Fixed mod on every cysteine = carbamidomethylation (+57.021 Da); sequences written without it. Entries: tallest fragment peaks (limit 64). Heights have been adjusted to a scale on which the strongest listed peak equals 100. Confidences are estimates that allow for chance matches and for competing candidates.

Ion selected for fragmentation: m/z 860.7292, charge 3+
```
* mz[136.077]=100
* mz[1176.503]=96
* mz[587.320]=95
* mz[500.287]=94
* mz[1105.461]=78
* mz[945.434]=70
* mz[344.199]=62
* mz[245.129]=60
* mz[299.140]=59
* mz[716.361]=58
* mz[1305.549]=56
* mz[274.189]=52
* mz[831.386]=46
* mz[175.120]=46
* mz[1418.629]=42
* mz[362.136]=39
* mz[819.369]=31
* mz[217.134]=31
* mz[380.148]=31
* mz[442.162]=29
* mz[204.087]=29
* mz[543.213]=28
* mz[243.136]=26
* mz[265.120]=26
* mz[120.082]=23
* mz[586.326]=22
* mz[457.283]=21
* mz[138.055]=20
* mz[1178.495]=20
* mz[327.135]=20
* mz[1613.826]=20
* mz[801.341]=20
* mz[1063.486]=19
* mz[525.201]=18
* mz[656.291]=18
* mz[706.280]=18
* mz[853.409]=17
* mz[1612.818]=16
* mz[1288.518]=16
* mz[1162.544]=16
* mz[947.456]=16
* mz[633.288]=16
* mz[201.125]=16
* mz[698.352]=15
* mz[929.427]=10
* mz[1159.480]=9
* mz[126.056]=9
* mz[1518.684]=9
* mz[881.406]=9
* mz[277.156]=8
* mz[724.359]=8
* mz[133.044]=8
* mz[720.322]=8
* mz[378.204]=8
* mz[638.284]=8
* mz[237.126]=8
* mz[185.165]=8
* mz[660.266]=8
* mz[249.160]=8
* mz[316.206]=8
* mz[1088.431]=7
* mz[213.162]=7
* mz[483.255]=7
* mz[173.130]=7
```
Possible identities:
#1 YYDTYLPFVLEACNDESPEVR - near certain
Mods: only the fixed ones
Elemental formula: C116H166N26O39S
Precursor mass error: +5.1 ppm
Intensity explained: 86%
Measured neutral mass: 2579.166 Da
Peak labels: F immonium at 120.08, C(cam) immonium at 133.04, Y immonium at 136.08, y1 at 175.12, int(VL-28) at 185.17, int(VL) at 213.16, int(PF-28) at 217.13, int(TY-28) at 237.13, int(LE) at 243.14, int(PF) at 245.13, int(YL-28) at 249.16, int(TY) at 265.12, y2 at 274.19, int(YL) at 277.16, a2 at 299.14, b2 at 327.14, int(PFV) at 344.20, int(YDT-18) at 362.14, int(TYL) at 378.20, int(YDT) at 380.15, b3 at 442.16, int(LPFV) at 457.28, y4-17 at 483.26, y4 at 500.29, b4-18 at 525.20, b4 at 543.21, int(PFVLE) at 586.33, y5 at 587.32, y6-18 at 698.35, b5 at 706.28, y6 at 716.36, b6-18 at 801.34, b6 at 819.37, y7 at 831.39, y15^2+ at 881.41, y8 at 945.43, b8 at 1063.49, y9-17 at 1088.43, y9 at 1105.46, y10-17 at 1159.48, b9 at 1162.54, y10 at 1176.50, y11-17 at 1288.52, y11 at 1305.55, y12 at 1418.63

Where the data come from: Organism(s): Arabidopsis thaliana. Sample conditions: strain: Col-0; genotype: wild type; material: seedlings (cotyledons); treatment: lincomycin; time: 6 days after sowing; extract: soluble protein fraction. The protease used was trypsin. The data come from Q Exactive.